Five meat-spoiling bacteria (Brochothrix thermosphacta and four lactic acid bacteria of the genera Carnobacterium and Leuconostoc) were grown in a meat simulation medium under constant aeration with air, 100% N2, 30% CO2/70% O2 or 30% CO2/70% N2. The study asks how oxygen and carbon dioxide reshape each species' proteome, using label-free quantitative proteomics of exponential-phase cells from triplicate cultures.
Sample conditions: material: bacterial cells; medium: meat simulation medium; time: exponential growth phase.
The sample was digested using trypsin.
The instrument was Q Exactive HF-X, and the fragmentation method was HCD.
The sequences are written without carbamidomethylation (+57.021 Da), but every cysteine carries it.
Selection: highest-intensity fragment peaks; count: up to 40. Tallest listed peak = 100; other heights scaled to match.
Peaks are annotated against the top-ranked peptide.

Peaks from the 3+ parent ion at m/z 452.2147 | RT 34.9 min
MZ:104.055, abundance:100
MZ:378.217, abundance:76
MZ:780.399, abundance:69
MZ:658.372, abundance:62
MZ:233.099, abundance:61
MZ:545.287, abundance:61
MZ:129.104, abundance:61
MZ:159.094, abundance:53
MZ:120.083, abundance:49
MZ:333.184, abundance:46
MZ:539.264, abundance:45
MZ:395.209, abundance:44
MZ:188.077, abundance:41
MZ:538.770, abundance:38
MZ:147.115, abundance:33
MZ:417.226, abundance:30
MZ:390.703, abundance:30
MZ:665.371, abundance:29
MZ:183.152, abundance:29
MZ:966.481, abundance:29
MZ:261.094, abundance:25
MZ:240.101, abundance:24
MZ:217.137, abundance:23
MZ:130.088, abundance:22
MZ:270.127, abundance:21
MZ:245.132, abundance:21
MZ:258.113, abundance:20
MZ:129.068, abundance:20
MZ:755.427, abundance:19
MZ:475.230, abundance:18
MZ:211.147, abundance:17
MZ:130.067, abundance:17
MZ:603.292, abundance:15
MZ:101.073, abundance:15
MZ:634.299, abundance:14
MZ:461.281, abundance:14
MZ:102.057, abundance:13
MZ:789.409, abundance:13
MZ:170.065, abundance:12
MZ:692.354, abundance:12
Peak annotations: {"147.115": "y1+", "333.184": "y3+", "461.281": "y4+", "665.371": "y6+", "780.399": "y7+", "390.703": "y7++", "966.481": "y8+", "261.094": "b2+", "129.104": "y1-H2O+", "130.088": "y1-NH3+", "475.230": "y8-NH3++", "538.770": "y9-H2O++", "539.264": "y9-NH3++", "603.292": "y10-H2O++", "233.099": "a2+", "240.101": "int EQ-H2O", "258.113": "int EQ", "101.073": "imm Q", "102.057": "imm E", "104.055": "imm M", "120.083": "imm F", "159.094": "imm W"}
Likeliest peptide: MEQWN(+0.98)GFKGEK
Conf.: firm, 99%
Mods: deamidation on N5
Elemental formula: C60H87N15O19S
Share of listed intensity explained: 60%
Bond coverage: 7 of 10
Neutral mass: 1353.622 Da
Order taken from the database: M1-E2, G6-F7, G9-E10